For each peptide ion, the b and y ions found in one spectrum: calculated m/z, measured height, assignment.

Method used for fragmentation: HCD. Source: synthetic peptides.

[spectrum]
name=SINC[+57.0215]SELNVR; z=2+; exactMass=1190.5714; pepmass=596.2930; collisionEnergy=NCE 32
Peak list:
(175.119 : 1243) y1
(201.123 : 2632) b2
(274.187 : 809) y2
(315.166 : 967) b3
(359.198 : 46) y6^2+
(388.230 : 1646) y3
(439.213 : 919) y7^2+
(475.197 : 219) b4
(496.235 : 668) y8^2+
(501.314 : 2539) y4
(630.357 : 2549) y5
(717.389 : 7407) y6
(877.420 : 4829) y7
(991.463 : 10000) y8

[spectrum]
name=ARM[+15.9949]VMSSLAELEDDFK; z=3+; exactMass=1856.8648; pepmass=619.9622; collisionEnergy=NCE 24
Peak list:
(147.113 : 864) y1
(294.181 : 1543) y2
(383.685 : 720) y6^2+
(390.181 : 498) b7^2+
(446.723 : 2393) b8^2+
(474.249 : 833) b4
(482.241 : 3047) b9^2+
(483.724 : 779) y8^2+
(524.235 : 2708) y4
(546.762 : 2000) b10^2+
(653.278 : 8047) y5
(692.322 : 1813) b6
(766.362 : 8486) y6
(779.354 : 5469) b7
(892.438 : 5283) b8
(895.404 : 9492) y7
(963.475 : 2903) b9
(966.441 : 10000) y8
(1079.526 : 783) y9
(1092.518 : 3455) b10

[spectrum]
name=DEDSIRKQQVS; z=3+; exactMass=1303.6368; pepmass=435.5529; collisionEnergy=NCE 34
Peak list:
(106.050 : 3743) y1
(205.118 : 1276) y2
(245.077 : 4348) b2
(333.177 : 285) y3
(360.104 : 512) b3
(373.219 : 1613) y6^2+
(429.761 : 906) y7^2+
(473.277 : 4487) y8^2+
(486.741 : 283) b8^2+
(530.791 : 10000) y9^2+
(550.770 : 294) b9^2+
(589.330 : 204) y5
(595.312 : 1214) y10^2+
(716.321 : 77) b6
(745.432 : 256) y6
(858.516 : 85) y7

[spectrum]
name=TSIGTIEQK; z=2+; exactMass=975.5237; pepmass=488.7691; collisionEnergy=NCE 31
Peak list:
(147.113 : 1898) y1
(189.087 : 3652) b2
(275.171 : 1135) y2
(394.729 : 1021) y7^2+
(404.214 : 827) y3
(517.298 : 948) y4
(618.346 : 1287) y5
(675.367 : 10000) y6
(788.451 : 5132) y7
(875.483 : 837) y8

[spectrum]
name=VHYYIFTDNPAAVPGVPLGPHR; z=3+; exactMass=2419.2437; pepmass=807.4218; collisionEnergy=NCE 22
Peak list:
(237.135 : 673) b2
(338.698 : 388) y6^2+
(400.198 : 309) b3
(465.269 : 3826) y9^2+
(514.804 : 418) y10^2+
(563.261 : 139) b4
(577.269 : 470) b9^2+
(625.796 : 712) b10^2+
(634.367 : 421) y13^2+
(661.314 : 1792) b11^2+
(676.389 : 1619) y6
(696.833 : 4346) b12^2+
(746.367 : 2368) b13^2+
(799.426 : 160) y16^2+
(823.404 : 350) b15^2+
(823.414 : 350) b6
(832.479 : 469) y8
(872.938 : 530) b16^2+
(872.960 : 530) y17^2+
(929.532 : 10000) y9
(1011.034 : 503) y19^2+
(1028.600 : 721) y10
(1039.488 : 294) b8
(1092.565 : 1124) y20^2+
(1099.637 : 515) y11
(1153.531 : 929) b9
(1392.658 : 985) b12
(1491.727 : 1442) b13

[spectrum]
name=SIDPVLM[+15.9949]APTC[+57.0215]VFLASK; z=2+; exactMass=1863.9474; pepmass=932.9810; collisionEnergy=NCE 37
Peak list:
(147.113 : 2266) y1
(201.123 : 3984) b2
(234.145 : 5469) y2
(305.182 : 5317) y3
(316.150 : 4998) b3
(413.203 : 3789) b4
(418.266 : 4209) y4
(511.771 : 1000) y9^2+
(512.271 : 2358) b5
(565.334 : 6353) y5
(625.356 : 1076) b6
(664.403 : 1809) y6
(772.391 : 706) b7
(824.433 : 904) y7
(843.428 : 574) b8
(925.481 : 660) y8
(1022.534 : 10000) y9
(1093.571 : 5371) y10
(1201.559 : 397) b11
(1240.606 : 1561) y11
(1353.691 : 1116) y12

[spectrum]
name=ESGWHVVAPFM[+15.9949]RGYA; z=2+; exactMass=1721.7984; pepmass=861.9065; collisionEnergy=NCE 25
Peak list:
(514.255 : 1172) y9^2+
(597.242 : 5488) b5
(632.319 : 4768) y11^2+
(696.310 : 8657) b6
(753.869 : 1404) y13^2+
(795.378 : 5059) b7
(797.385 : 2109) y14^2+
(817.383 : 3313) b14^2+
(857.397 : 10000) y7
(866.416 : 5254) b8
(928.435 : 7925) y8
(1027.503 : 9429) y9
(1126.571 : 5342) y10
(1263.630 : 1361) y11

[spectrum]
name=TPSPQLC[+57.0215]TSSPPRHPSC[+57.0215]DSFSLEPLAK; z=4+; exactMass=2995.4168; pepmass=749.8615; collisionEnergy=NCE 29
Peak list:
(147.113 : 2625) y1
(199.108 : 7139) b2
(218.150 : 2191) y2
(286.140 : 3752) b3
(428.287 : 10000) y4
(511.251 : 2030) b5
(557.329 : 2595) y5
(577.614 : 1497) b16^3+
(624.335 : 2578) b6
(646.656 : 3391) y17^3+
(669.300 : 3027) b18^3+
(670.413 : 3159) y6
(698.311 : 3325) b19^3+
(704.677 : 906) y19^3+
(705.346 : 1140) b13^2+
(725.848 : 4607) y13^2+
(738.360 : 2771) y20^3+
(747.333 : 2418) b20^3+
(757.445 : 8545) y7
(773.875 : 3777) b14^2+
(776.344 : 1472) b21^3+
(784.366 : 1595) b7
(829.398 : 1127) y22^3+
(872.428 : 1458) y15^2+
(885.413 : 1163) b8
(904.435 : 6909) y24^3+
(920.954 : 2443) y16^2+
(933.446 : 3835) y25^3+
(969.481 : 6753) y17^2+
(991.546 : 2108) y9
(1012.997 : 2717) y18^2+
(1046.962 : 1177) b19^2+
(1056.513 : 2251) y19^2+
(1107.036 : 1575) y20^2+
(1187.052 : 1415) y21^2+

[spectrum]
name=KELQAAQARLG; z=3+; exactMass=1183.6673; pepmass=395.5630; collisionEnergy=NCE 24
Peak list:
(189.123 : 154) y2
(208.634 : 63) y4^2+
(250.147 : 1769) b4^2+
(258.145 : 182) b2
(272.664 : 514) y5^2+
(285.666 : 1415) b5^2+
(308.182 : 444) y6^2+
(321.184 : 480) b6^2+
(343.701 : 123) y7^2+
(345.224 : 587) y3
(371.229 : 591) b3
(385.214 : 59) b7^2+
(407.730 : 20) y8^2+
(416.262 : 5220) y4
(498.783 : 216) b9^2+
(499.287 : 2524) b4
(544.320 : 10000) y5
(555.325 : 81) b10^2+
(570.325 : 5913) b5
(615.357 : 1523) y6
(641.362 : 1094) b6
(686.394 : 547) y7
(769.420 : 67) b7

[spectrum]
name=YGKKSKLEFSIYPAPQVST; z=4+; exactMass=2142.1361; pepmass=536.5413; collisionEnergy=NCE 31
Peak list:
(120.066 : 4468) y1
(207.098 : 1257) y2
(221.092 : 154) b2
(349.187 : 206) b3
(390.217 : 154) b10^3+
(434.225 : 115) y4
(467.771 : 232) b8^2+
(482.266 : 218) b12^3+
(531.277 : 1624) y5
(541.306 : 531) b9^2+
(564.314 : 472) b5
(584.822 : 2576) b10^2+
(613.333 : 319) b16^3+
(641.364 : 10000) b11^2+
(646.356 : 442) b17^3+
(675.367 : 239) b18^3+
(699.367 : 1267) y7
(722.895 : 6758) b12^2+
(771.422 : 381) b13^2+
(805.493 : 270) b7
(806.940 : 4314) b14^2+
(919.496 : 997) b16^2+
(1081.604 : 228) b9
(1444.783 : 186) b12

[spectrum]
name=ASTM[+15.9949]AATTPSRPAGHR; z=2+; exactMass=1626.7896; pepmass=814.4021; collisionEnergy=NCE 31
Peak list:
(175.119 : 10000) y1
(312.178 : 507) y2
(439.241 : 1345) y8^2+
(489.765 : 1211) y9^2+
(537.289 : 2874) y5
(540.289 : 496) y10^2+
(575.807 : 691) y11^2+
(611.326 : 1019) y12^2+
(650.281 : 409) b7
(877.475 : 1207) y8
(1091.515 : 688) b11
(1453.685 : 3079) b15